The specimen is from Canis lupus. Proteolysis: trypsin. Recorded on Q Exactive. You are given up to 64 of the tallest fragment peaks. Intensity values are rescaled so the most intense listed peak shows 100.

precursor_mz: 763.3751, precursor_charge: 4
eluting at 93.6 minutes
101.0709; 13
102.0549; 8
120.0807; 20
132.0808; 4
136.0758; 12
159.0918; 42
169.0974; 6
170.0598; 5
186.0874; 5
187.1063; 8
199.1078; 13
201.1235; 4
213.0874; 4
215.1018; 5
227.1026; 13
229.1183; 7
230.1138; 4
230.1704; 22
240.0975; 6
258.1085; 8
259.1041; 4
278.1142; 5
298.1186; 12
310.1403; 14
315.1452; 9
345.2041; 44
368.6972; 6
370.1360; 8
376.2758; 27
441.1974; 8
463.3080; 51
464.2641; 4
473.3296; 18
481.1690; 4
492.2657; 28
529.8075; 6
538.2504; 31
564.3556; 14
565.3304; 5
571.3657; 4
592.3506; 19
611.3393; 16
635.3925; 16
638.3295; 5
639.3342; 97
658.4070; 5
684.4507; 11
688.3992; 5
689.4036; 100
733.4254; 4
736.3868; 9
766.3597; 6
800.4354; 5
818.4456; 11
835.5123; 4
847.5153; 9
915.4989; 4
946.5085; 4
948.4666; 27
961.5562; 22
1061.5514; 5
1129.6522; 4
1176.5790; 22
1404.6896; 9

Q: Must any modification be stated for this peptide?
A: Yes. Mods: a TMT 6/10/11-plex tag on the N-terminus and a TMT 6/10/11-plex tag on K22.

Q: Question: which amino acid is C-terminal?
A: That is lysine (K).

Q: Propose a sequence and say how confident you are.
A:
  [+229.1629]-DFFPPDIDVEWQSNGQQEPESK[+229.1629] [very strong]

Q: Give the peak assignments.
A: 101.0709 (imm Q); 102.0549 (imm E); 120.0807 (imm F); 159.0918 (imm W); 186.0874 (int(GQ)); 187.1063 (int(DV-CO)); 199.1078 (int(EP-CO)); 201.1235 (int(DI-CO)); 213.0874 (int(PD)); 215.1018 (int(DV)); 227.1026 (int(EP)); 229.1183 (int(DI)); 230.1138 (int(QE-CO)); 230.1704 (intact tag); 240.0975 (int(QE-H2O)); 258.1085 (int(QE)); 259.1041 (int(SNG)); 310.1403 (int(PPD)); 315.1452 (int(WQ)); 345.2041 (y4^2); 376.2758 (y1); 441.1974 (int(PDID)); 463.3080 (y2); 492.2657 (b2); 538.2504 (int(PPDID)); 592.3506 (y3); 611.3393 (a3); 639.3342 (b3); 689.4036 (y4); 736.3868 (b4); 800.4354 (y5-H2O); 818.4456 (y5); 946.5085 (y6); 948.4666 (b6); 1061.5514 (b7); 1176.5790 (b8); 1404.6896 (b10)

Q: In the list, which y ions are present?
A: y1, y2, y3, y4, y5 and y6.

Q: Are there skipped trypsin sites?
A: None present.